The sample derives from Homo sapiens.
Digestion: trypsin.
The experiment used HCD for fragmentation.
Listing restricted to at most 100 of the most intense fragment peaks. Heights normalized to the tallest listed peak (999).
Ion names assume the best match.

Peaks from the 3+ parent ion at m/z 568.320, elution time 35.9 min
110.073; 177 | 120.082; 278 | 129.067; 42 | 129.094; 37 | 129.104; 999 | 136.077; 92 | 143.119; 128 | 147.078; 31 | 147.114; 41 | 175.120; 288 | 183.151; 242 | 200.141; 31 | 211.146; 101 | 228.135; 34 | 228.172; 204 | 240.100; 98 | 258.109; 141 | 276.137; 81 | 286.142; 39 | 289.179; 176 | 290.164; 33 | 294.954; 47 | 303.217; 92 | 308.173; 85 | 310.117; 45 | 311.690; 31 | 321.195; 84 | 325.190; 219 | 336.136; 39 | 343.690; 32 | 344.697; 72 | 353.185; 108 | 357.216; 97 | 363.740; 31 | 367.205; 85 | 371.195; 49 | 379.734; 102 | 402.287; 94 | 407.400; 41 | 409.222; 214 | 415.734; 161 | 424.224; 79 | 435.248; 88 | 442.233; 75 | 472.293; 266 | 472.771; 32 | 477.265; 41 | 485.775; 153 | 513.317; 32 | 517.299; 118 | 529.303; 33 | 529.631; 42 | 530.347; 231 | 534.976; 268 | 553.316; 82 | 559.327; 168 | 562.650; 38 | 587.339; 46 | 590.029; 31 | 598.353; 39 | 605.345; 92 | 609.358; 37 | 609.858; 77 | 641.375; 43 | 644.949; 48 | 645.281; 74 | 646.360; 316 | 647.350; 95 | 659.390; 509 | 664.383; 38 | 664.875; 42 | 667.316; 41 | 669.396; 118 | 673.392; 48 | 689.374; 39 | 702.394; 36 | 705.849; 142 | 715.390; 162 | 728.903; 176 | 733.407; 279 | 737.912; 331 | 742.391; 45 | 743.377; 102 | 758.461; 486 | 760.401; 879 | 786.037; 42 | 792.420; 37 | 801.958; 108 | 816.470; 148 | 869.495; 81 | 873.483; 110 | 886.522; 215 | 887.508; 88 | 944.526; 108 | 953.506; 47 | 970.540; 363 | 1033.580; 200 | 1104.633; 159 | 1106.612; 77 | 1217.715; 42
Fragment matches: 120.082 imm F, 175.120 y1, 211.146 b2-17, 228.172 b2, 303.217 y2, 321.195 y5-18^2+, 353.185 EQL-18 internal, 357.216 b3, 371.195 EQL internal, 379.734 y6^2+, 402.287 y3, 435.248 y7-17^2+, 442.233 EQLA internal, 472.771 b8^2+, 513.317 y4-17, 517.299 y8^2+, 530.347 y4, 534.976 y13^3+, 598.353 b5, 609.358 y10^2+, 609.858 y10^2+ isotope, 641.375 y5-18, 659.390 y5, 664.383 y11-18^2+, 664.875 y11-17^2+, 669.396 b6, 673.392 y11^2+, 728.903 y12-18^2+, 737.912 y12^2+, 758.461 y6, 801.958 y13^2+, 816.470 b7, 869.495 y7-17, 886.522 y7, 944.526 b8, 1033.580 y8, 1104.633 y9, 1217.715 y10
Interpretation: VKEQLAFQVEQVKR via the M+1 peak
How sure: high
Formula: C76H128N22O22 | Monoisotopic mass: 1700.9574 Da | Intensity explained: 41% | Backbone bonds with an ion: 13 of 13 | Protein match: Huntingtin-interacting protein 1-related protein (HIP1R, O75146) | Location: 488-501 | Organism: Homo sapiens | Neutral mass: 1701.938 Da (M+1 peak) | Stretches of unproven order: none